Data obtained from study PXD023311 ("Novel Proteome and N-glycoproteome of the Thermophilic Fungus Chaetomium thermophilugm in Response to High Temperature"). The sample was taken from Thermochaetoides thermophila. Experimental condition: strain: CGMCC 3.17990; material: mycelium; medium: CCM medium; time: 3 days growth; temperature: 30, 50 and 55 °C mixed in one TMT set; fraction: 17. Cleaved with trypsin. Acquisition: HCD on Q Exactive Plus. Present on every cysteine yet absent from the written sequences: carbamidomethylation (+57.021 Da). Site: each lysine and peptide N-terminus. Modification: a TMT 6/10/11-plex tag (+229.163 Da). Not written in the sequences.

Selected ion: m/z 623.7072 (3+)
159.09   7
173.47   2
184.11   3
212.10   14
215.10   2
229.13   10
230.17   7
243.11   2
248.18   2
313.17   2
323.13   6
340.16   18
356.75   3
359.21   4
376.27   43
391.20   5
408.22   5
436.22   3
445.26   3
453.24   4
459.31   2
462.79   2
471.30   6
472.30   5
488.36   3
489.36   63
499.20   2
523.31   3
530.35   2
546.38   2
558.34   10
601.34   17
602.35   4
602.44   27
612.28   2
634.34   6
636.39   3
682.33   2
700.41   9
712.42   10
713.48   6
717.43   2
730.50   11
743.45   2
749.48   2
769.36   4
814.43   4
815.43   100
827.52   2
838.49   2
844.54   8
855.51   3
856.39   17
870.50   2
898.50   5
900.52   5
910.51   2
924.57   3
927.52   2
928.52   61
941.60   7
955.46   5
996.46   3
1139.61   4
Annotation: 184.11 [PN-CO internal]; 212.10 [PN internal]; 215.10 [VD internal]; 230.17 [tag ion]; 243.11 [NQ internal]; 340.16 [PNQ internal]; 359.21 [b1]; 376.27 [y1]; 453.24 [LPNQ internal]; 462.79 [y6-NH3++]; 471.30 [y6++]; 472.30 [b2]; 489.36 [y2]; 601.34 [b3]; 602.44 [y3]; 700.41 [b4]; 713.48 [y4-NH3]; 730.50 [y4]; 815.43 [b5]; 827.52 [y5-NH3]; 844.54 [y5]; 900.52 [a6]; 910.51 [b6-H2O]; 924.57 [y6-NH3]; 928.52 [b6]; 941.60 [y6]; 1139.61 [b8]
Possible sequences:
- EIEVDLPNQLIK [99%]
Modifications: only the fixed ones | Calculated monoisotopic mass: 1868.1025 Da | Mass error: -1.4 ppm | Intensity explained: 74% | Bonds covered: 11 of 11 | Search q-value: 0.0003 | Neutral mass: 1868.100 Da